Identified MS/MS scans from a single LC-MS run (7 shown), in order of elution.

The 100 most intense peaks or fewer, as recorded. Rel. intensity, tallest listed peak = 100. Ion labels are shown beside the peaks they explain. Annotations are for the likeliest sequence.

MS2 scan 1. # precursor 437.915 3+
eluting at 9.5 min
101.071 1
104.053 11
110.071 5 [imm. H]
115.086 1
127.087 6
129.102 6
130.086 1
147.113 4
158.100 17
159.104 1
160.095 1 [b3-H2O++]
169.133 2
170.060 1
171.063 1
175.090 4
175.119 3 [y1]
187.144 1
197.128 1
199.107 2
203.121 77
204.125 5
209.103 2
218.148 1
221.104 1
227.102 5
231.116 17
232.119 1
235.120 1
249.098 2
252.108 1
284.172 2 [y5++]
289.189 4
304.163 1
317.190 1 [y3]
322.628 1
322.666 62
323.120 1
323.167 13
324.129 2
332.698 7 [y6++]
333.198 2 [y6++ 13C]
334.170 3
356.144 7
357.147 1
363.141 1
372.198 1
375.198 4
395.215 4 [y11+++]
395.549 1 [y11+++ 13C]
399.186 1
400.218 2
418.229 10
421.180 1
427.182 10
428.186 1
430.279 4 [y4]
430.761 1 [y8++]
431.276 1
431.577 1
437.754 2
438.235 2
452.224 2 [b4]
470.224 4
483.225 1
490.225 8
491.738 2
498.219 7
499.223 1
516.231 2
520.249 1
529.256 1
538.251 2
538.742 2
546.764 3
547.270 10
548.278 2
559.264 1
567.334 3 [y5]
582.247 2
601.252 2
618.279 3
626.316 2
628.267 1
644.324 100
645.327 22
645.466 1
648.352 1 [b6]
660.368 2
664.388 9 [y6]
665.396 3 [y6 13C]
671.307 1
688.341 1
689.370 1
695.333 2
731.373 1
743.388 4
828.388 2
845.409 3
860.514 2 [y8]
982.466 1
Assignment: KHADPVPHLAAR (high)
Likely interfering peptide: AMQHNLQDAER, 3+, precursor 438.21. Ions: y2 = 304.163; y3 = 375.198; y4 = 490.225; b5 = 582.247; b6 = 695.333; y6 = 731.373; y7 = 845.409; y8 = 982.466

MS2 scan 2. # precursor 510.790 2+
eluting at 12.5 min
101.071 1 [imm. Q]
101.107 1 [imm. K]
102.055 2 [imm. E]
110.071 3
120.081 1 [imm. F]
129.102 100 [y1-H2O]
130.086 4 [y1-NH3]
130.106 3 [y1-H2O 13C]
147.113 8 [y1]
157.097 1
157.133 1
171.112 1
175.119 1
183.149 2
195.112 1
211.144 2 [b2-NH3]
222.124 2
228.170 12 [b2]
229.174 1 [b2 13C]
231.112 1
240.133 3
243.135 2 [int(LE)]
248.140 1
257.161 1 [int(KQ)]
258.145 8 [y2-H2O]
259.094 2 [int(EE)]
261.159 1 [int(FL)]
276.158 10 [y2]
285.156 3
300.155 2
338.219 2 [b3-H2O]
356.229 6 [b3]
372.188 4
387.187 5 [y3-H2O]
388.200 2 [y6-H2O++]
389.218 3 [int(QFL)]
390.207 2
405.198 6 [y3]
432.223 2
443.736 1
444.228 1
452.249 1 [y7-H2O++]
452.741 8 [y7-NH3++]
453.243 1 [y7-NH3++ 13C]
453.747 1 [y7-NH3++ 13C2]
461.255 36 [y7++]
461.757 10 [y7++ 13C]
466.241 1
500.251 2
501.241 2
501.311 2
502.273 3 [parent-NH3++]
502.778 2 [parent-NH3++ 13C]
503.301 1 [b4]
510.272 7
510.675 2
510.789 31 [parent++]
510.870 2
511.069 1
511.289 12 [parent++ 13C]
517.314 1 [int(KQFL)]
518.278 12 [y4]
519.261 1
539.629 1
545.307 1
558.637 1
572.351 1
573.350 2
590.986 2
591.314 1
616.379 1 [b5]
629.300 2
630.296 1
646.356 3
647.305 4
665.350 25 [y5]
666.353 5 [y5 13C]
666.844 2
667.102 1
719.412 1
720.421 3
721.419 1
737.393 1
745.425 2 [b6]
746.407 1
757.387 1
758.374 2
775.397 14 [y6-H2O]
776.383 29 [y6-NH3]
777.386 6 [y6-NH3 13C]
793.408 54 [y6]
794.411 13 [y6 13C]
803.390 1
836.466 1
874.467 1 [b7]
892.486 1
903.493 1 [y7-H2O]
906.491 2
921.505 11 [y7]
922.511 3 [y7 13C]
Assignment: VKQFLEEK (very high)

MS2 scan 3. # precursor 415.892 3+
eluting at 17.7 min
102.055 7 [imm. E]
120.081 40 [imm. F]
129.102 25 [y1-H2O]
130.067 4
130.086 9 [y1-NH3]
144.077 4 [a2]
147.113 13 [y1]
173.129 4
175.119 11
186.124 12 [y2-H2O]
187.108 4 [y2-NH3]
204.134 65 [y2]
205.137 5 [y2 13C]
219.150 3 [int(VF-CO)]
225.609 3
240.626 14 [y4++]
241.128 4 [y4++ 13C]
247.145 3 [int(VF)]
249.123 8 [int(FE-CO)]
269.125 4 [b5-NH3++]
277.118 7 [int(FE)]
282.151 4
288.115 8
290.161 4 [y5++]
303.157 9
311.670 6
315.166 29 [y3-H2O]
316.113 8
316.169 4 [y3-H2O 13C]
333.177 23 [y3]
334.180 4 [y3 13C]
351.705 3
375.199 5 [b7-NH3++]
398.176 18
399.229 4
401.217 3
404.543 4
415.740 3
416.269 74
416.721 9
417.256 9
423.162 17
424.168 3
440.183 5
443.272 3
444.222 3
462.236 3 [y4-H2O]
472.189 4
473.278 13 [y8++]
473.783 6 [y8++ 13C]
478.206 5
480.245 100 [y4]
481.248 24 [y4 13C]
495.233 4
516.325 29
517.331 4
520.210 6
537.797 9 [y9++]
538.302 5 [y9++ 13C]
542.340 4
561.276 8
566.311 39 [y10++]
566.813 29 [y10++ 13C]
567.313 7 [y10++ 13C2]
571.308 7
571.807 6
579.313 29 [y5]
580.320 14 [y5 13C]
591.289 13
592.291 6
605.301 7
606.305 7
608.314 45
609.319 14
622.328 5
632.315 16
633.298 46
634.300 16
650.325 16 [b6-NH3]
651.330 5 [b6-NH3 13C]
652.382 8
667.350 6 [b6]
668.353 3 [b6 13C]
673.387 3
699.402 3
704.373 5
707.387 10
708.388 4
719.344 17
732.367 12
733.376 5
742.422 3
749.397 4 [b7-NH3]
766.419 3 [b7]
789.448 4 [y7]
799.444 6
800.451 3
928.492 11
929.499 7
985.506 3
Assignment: NGERPLVFEGK (very high)

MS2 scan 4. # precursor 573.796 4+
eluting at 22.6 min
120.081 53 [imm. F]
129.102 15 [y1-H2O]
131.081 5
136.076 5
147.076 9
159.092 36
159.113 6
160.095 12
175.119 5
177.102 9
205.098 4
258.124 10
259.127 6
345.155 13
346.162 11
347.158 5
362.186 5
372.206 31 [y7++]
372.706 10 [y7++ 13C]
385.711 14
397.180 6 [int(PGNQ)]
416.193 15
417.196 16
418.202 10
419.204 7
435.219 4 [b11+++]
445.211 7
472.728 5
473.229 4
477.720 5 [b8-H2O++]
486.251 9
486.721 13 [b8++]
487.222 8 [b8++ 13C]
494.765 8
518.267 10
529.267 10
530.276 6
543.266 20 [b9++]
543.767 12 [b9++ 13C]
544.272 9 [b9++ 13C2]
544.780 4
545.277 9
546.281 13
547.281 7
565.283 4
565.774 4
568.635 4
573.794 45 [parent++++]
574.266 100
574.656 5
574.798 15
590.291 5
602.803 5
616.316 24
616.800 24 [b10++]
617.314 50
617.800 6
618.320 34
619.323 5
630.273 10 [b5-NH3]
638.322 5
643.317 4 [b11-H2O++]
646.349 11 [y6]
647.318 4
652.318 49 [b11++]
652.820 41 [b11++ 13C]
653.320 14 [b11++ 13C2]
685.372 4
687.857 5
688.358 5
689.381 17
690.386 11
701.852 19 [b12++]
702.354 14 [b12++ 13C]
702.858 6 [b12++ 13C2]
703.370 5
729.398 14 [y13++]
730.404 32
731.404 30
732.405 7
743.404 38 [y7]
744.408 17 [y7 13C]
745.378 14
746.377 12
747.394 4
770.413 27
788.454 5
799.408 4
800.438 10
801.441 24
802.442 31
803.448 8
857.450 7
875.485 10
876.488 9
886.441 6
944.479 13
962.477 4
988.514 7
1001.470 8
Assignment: TDHRHTSHLFAVFPGNQISK (very high)
Likely interfering peptide: SAWAIAQAGNR, 2+, precursor 572.80. Ions: y1 = 175.119; b3 = 345.155; b4 = 416.193; y5 = 545.277; y6 = 616.316; b8 = 799.408; y8 = 800.438

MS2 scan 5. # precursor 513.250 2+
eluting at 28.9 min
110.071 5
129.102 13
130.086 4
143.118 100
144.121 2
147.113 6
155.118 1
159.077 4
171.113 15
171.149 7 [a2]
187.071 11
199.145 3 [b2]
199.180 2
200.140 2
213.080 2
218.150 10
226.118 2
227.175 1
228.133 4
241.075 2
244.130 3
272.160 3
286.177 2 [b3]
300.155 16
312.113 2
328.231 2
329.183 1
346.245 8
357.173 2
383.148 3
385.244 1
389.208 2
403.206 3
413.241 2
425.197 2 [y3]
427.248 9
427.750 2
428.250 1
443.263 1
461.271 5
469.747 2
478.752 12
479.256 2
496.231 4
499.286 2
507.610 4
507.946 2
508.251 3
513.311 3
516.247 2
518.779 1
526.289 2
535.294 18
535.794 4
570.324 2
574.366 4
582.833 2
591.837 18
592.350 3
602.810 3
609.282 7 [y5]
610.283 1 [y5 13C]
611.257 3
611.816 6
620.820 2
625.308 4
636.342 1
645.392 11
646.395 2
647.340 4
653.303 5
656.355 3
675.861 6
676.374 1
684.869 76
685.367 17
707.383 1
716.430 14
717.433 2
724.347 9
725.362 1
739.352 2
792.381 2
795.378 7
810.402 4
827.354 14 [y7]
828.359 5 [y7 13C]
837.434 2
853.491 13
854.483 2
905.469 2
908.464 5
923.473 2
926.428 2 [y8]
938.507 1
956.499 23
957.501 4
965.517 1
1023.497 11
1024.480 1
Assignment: VVSMPSFCR (high)
Likely interfering peptide: GIGEILCHAAIDKAK, 3+, precursor 513.62. Ions: y1 = 147.113; b2 = 171.113; y2 = 218.150; b3 = 228.133; y3 = 346.245; y4 = 461.271; y6 = 645.392; y7 = 716.430; y8 = 853.491; y9 = 956.499

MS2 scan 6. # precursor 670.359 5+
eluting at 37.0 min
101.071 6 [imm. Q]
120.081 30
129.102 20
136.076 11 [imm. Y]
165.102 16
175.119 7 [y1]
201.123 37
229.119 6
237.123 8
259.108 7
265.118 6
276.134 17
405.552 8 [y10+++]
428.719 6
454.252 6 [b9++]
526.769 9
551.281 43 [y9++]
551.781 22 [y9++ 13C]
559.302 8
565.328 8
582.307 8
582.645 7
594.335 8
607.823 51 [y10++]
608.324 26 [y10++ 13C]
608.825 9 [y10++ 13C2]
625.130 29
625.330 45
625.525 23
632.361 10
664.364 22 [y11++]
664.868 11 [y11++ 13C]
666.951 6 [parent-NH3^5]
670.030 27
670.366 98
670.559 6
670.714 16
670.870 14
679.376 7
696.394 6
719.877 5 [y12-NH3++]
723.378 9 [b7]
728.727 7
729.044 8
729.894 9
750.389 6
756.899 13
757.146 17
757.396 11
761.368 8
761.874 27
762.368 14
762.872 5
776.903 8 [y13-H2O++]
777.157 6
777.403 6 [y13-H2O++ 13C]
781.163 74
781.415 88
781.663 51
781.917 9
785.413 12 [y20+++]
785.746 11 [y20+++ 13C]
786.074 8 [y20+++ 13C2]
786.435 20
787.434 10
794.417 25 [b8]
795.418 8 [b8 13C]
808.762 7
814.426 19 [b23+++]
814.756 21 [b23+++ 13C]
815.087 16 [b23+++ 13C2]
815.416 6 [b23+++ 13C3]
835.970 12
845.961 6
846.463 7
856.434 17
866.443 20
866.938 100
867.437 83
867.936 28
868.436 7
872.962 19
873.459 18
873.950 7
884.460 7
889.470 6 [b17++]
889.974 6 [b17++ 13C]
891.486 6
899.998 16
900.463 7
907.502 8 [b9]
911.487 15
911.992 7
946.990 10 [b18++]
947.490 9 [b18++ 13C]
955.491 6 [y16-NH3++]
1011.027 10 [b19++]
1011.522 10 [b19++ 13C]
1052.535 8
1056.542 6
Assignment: DSGPRPIALSGLEKQLDDQLLGHNGIREYR (very high)

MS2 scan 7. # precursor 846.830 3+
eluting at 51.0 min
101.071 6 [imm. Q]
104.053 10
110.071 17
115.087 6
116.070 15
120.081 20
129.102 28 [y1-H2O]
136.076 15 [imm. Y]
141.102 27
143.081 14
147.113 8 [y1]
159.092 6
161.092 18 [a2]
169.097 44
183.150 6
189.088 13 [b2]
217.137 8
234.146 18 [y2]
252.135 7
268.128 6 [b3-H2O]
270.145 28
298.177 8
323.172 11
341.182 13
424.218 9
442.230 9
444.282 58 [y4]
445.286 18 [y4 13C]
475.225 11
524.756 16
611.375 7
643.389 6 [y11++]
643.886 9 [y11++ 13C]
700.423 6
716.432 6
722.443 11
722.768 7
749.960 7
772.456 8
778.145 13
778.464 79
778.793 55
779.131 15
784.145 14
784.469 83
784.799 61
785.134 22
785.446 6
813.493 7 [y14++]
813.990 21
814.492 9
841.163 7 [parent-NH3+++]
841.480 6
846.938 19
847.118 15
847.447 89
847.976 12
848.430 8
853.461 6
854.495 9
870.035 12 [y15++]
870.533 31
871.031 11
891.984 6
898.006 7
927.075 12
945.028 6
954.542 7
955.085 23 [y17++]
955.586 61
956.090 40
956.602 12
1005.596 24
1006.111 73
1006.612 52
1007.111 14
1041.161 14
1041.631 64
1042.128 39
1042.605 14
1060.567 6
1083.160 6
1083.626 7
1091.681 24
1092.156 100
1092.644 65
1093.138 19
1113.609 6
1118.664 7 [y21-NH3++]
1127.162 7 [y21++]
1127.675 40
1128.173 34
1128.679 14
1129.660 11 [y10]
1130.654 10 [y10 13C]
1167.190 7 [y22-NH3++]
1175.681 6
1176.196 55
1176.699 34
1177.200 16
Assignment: STPATATGLLQVLRPLYAQLPLSK (very high)

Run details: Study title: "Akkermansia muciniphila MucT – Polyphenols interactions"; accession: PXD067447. Species: Akkermansia muciniphila ATCC BAA-835. Sample conditions: strain: MucT (ATCC BAA-835); material: cells; medium: basal medium; treatment: vehicle control; time: 12 h. The digestion used trypsin. Instrument: Orbitrap Exploris 480, HCD.